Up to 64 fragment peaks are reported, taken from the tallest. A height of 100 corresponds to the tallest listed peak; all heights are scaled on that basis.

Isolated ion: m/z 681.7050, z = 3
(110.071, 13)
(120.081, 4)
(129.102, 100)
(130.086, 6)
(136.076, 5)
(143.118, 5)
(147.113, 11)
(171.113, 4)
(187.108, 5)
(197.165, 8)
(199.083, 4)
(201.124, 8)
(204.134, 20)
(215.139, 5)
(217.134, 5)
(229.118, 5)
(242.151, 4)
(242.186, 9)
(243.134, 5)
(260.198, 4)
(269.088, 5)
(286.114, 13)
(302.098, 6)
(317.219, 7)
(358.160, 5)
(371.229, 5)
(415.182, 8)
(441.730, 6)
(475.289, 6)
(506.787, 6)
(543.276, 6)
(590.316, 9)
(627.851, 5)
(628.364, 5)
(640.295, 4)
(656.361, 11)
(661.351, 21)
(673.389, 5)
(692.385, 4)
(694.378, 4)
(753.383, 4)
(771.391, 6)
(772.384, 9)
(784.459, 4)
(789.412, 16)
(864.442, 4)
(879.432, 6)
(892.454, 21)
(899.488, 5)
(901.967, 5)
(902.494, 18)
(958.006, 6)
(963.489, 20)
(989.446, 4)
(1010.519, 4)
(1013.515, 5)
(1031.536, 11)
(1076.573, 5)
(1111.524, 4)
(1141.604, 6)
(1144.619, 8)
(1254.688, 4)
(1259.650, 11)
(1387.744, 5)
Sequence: KLEGDLKDLELQADSAIKG
Confidence: firm
Other possibilities: -
Mods: none
Molecular formula: C88H151N23O32
Theoretical neutral mass: 2042.0895 Da
Precursor error: +1.8 ppm
Backbone bonds with an ion: 15 of 18
Species: Homo sapiens
Observed mass: 2042.093 Da
Peak annotations:
m/z 187.108: y2-NH3
m/z 201.124: internal DL-CO
m/z 204.134: y2
m/z 215.139: internal LE-CO
m/z 229.118: internal DL
m/z 242.151: internal LQ
m/z 242.186: b2
m/z 243.134: internal LE
m/z 302.098: internal EGD
m/z 317.219: y3
m/z 358.160: internal DLE
m/z 371.229: b3
m/z 415.182: internal LEGD
m/z 441.730: b8-NH3++
m/z 475.289: y5
m/z 506.787: b9++
m/z 543.276: b5
m/z 590.316: y6
m/z 627.851: b11++
m/z 628.364: a6
m/z 656.361: b6
m/z 661.351: y7
m/z 694.378: y13++
m/z 771.391: y8-H2O
m/z 772.384: y8-NH3
m/z 784.459: b7
m/z 789.412: y8
m/z 892.454: y17-H2O++
m/z 899.488: b8
m/z 902.494: y9
m/z 958.006: y18++
m/z 1013.515: y10-H2O
m/z 1031.536: y10
m/z 1141.604: b10
m/z 1144.619: y11
m/z 1254.688: b11
m/z 1259.650: y12
m/z 1387.744: y13

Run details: This one is from Homo sapiens. Experimental condition: clinical group: histologically normal; time: adult; material: urinary bladder; extract: SDS-PAGE gel protein fractionation; method: gel fractionation, LTQ Orbitrap Elite; fraction: 08. Fragmentation used: HCD.